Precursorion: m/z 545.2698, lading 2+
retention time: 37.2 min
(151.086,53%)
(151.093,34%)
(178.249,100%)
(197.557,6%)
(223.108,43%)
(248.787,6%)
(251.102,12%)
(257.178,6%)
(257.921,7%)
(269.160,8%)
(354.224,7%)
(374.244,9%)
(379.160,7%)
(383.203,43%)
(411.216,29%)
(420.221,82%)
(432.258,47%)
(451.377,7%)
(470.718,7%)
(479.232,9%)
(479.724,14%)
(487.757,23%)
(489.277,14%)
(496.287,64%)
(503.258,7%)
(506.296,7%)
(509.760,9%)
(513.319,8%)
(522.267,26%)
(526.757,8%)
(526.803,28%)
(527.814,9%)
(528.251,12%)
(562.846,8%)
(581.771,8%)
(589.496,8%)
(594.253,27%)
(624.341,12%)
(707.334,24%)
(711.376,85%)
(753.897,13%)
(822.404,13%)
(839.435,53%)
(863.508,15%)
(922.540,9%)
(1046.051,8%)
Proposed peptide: SYQSQINHI
Confidence: 99%
Modifications: none
Calculated mass: 1088.5251 Da
Error: -0.0 ppm
Bonds covered: 7 of 8
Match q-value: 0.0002
Protein: ATP-dependent RNA helicase DDX50 (DDX50, Q9BQ39)
Residues: 248-256
Organism: Homo sapiens
Peak annotations:
(151.086,53%) none
(151.093,34%) none
(178.249,100%) none
(197.557,6%) none
(223.108,43%) a2
(248.787,6%) none
(251.102,12%) b2
(257.178,6%) none
(257.921,7%) none
(269.160,8%) y2
(354.224,7%) none
(374.244,9%) none
(379.160,7%) b3
(383.203,43%) y3
(411.216,29%) y7-H2O++
(420.221,82%) y7++
(432.258,47%) none
(451.377,7%) none
(470.718,7%) b8-H2O++
(479.232,9%) none
(479.724,14%) b8++
(487.757,23%) none
(489.277,14%) none
(496.287,64%) y4
(503.258,7%) none
(506.296,7%) none
(509.760,9%) none
(513.319,8%) none
(522.267,26%) none
(526.757,8%) none
(526.803,28%) none
(527.814,9%) none
(528.251,12%) none
(562.846,8%) none
(581.771,8%) none
(589.496,8%) none
(594.253,27%) b5
(624.341,12%) y5
(707.334,24%) b6
(711.376,85%) y6
(753.897,13%) none
(822.404,13%) y7-NH3
(839.435,53%) y7
(863.508,15%) none
(922.540,9%) none
(1046.051,8%) none

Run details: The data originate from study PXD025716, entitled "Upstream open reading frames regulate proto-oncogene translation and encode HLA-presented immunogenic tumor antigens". The material is from Homo sapiens. Experimental condition: material: CD34-enriched hematopoietic progenitor cells from mobilized blood; clinical group: benign (no hematological malignancy); extract: HLA class I peptides (W6/32 immunoaffinity); method: nano-LC-MS/MS, Orbitrap Fusion Lumos, CID, positive. Take into account that no protease digestion was applied to these peptides. Precursors were fragmented using CID.